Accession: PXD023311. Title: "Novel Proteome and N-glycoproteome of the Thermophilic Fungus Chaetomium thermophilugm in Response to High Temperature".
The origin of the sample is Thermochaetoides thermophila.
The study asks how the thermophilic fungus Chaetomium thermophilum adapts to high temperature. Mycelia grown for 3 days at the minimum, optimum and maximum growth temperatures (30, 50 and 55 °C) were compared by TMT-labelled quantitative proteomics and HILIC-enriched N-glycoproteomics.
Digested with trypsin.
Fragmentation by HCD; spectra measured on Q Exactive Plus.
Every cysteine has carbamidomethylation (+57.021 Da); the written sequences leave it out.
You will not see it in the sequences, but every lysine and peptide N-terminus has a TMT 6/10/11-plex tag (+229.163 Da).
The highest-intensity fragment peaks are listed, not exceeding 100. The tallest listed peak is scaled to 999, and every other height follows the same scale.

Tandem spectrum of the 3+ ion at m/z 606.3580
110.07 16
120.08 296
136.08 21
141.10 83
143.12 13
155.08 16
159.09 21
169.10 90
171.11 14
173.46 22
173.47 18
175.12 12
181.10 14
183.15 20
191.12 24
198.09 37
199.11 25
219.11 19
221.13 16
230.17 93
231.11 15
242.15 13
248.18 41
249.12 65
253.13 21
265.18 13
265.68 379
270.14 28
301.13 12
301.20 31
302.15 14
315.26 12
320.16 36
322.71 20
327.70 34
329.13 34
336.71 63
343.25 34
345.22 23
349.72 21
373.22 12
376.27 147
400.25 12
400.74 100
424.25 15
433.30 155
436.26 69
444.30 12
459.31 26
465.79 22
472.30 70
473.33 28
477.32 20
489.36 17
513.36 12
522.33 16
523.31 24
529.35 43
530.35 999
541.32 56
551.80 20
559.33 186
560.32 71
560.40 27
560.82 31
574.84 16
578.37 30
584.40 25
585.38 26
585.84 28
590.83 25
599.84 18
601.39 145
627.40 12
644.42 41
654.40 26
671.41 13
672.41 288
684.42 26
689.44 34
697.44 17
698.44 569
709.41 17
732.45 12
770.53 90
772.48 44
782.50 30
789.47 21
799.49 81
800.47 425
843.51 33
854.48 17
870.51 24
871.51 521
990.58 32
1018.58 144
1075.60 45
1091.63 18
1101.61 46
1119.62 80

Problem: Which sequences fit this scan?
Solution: IESLQAFTPAPGK
Probability: 99%
Runners-up: none close

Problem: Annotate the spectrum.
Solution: {"376.27": "y1", "433.30": "y2", "530.35": "y3", "265.68": "y3 2+", "601.39": "y4", "301.20": "y4 2+", "698.44": "y5", "349.72": "y5 2+", "799.49": "y6", "400.25": "y6 2+", "343.25": "b1", "472.30": "b2", "559.33": "b3", "672.41": "b4", "800.47": "b5", "871.51": "b6", "1018.58": "b7", "1119.62": "b8", "541.32": "b3-H2O", "654.40": "b4-H2O", "854.48": "b6-NH3", "1101.61": "b8-H2O", "315.26": "a1", "444.30": "a2", "644.42": "a4", "772.48": "a5", "843.51": "a6", "990.58": "a7", "1091.63": "a8", "141.10": "internal PA-CO", "155.08": "internal PG", "169.10": "internal PA", "171.11": "internal TP-CO", "181.10": "internal TP-H2O", "191.12": "internal AF-CO", "199.11": "internal TP", "219.11": "internal AF", "221.13": "internal FT-CO", "231.11": "internal FT-H2O", "242.15": "internal LQ", "249.12": "internal FT", "270.14": "internal TPA", "302.15": "internal AFT-H2O", "320.16": "internal AFT", "120.08": "F immonium", "230.17": "whole tag"}

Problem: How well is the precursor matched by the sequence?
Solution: The computed m/z is 606.3573; the error is therefore +1.2 ppm.

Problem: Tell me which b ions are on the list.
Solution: b1, b2, b3, b4, b5, b6, b7 and b8.

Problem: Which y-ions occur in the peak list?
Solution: y1, y2, y3, y4, y5 and y6.